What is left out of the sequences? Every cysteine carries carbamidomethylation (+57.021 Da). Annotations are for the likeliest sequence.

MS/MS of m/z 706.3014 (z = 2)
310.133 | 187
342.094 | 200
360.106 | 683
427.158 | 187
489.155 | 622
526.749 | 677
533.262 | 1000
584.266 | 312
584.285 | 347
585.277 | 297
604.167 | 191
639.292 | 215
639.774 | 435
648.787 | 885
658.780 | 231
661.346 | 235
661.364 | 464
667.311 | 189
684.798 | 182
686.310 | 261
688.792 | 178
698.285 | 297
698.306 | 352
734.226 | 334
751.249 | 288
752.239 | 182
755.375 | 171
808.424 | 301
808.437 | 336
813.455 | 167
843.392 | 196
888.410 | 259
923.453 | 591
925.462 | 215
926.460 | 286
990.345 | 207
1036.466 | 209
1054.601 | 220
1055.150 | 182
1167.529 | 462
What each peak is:
b3-H2O+ 342.094
b3+ 360.106
b4+ 489.155
y8++ 526.749
y4+ 533.262
y9++ 584.266
b5+ 604.167
y10-H2O++ 639.774
y10++ 648.787
y5+ 661.364
b6+ 751.249
y6+ 808.437
y7+ 923.453
y9+ 1167.529
Proposed sequence: DEDEDFKEQTR
Posterior probability: 99%
Mass error: -1.2 ppm; Explained intensity: 54%; Bond coverage: 7 of 10; Protein match: Septin-2 (SEPTIN2, Q15019); Residues: 219-229; Species: Homo sapiens; Neutral mass: 1410.588 Da; Specificity: one end was not made by the enzyme; Order not shown by the fragments: E8-R11

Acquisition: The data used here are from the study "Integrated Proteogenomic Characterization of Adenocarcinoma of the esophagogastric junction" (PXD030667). Origin (species): Homo sapiens. The enzyme used for digestion was trypsin. Measurements were performed with autoflex as the instrument.